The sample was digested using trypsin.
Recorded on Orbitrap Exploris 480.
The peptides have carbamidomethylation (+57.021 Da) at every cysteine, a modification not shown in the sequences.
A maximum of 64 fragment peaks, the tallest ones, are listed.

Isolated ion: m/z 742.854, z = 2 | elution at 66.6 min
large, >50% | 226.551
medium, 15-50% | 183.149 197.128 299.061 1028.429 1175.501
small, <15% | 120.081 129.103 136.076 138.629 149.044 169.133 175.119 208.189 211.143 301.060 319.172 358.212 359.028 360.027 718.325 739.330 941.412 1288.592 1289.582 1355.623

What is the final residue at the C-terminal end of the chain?
Arginine, written R.

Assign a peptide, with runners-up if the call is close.
VPLFSSDFASDGSR [near certain]

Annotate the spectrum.
- y11, 1175.501
- y10, 1028.429
- b2, 197.128
- y3, 319.172
- imm(F), 120.081
- y12, 1288.592
- y7, 739.330
- a2, 169.133
- int(PLF), 358.212
- y9, 941.412
- y1, 175.119